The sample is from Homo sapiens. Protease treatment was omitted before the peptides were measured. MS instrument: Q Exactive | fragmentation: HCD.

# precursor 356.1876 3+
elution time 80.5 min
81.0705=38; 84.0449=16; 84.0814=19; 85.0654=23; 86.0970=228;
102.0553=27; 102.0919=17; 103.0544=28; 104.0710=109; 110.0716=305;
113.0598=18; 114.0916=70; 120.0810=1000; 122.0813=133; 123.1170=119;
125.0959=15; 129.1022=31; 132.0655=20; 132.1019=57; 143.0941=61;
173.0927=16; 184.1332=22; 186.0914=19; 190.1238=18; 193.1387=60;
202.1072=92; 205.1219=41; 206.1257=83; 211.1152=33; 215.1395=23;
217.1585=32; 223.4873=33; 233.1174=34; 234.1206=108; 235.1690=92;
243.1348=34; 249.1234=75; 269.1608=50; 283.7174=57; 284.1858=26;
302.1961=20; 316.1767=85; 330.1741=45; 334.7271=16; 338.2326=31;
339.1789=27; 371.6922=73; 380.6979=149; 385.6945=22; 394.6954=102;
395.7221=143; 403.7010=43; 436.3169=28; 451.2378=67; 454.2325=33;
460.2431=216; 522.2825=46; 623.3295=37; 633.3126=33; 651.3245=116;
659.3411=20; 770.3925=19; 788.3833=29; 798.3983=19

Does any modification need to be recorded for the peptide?
No, none to report.

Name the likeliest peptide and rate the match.
1) FEARFFHL (near certain, 99%)

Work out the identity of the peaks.
84.0449 (immonium E-H2O), 86.0970 (immonium L/I), 102.0553 (immonium E), 110.0716 (immonium H), 114.0916 (y1-H2O), 120.0810 (immonium F), 132.1019 (y1), 249.1234 (a2), 269.1608 (y2), 395.7221 (y6^2), 451.2378 (y7-H2O^2), 460.2431 (y7^2), 522.2825 (internal ARFF), 623.3295 (a5), 633.3126 (b5-H2O), 651.3245 (b5), 798.3983 (b6)

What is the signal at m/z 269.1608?
The peak at m/z 269.1608 comes from y2, that is, the last 2 residues (HL), charge 1+.

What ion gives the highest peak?
Peak at m/z 120.0810, assigned immonium F: the immonium ion of phenylalanine.

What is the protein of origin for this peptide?
Eukaryotic translation initiation factor 3 subunit I (EIF3I, Q13347), residues 265 to 272.